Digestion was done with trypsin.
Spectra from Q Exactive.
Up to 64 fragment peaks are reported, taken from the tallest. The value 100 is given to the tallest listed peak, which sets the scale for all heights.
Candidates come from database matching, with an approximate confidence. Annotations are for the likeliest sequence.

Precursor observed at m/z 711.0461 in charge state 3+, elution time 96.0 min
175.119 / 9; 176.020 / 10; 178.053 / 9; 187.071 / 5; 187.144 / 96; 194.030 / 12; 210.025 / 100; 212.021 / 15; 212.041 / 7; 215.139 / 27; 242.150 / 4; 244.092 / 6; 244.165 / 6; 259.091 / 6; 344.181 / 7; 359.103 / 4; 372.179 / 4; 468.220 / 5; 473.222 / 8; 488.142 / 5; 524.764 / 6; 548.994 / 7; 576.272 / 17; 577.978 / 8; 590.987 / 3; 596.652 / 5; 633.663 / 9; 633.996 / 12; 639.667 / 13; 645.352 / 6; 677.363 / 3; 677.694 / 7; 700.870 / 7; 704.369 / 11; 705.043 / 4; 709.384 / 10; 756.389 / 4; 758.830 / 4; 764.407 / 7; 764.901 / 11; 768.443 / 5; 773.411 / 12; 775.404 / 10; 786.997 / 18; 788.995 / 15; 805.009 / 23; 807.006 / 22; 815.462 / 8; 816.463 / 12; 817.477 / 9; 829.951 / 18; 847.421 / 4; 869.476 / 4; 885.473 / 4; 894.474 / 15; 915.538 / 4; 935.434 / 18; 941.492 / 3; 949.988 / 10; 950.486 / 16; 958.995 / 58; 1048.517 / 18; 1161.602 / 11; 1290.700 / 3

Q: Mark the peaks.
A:
ion	m/z
a2	187.144
y16++	958.995
b2	215.139
y14++	829.951
y8	935.434
y9	1048.517
y5	576.272
y16-NH3++	950.486
y15++	894.474
y16+++	639.667
y13++	773.411
y6	704.369
y13-NH3++	764.901
y10	1161.602
y7	775.404
y12++	709.384
y16-H2O++	949.988
y1	175.119
b4	473.222
y13-H2O++	764.407
b3	344.181
y17+++ M+1	677.694
y12-NH3++	700.870
internal EE	259.091
y11++	645.352
internal EN	244.092
y9++	524.764
y8++	468.220
y15+++	596.652
precursor-H2O+++	705.043
y15-H2O++	885.473
internal IEE	372.179
internal LQ	242.150
y17+++	677.363

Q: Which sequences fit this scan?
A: TIEELQQKILC[+57.0215]AKSENAR 0.99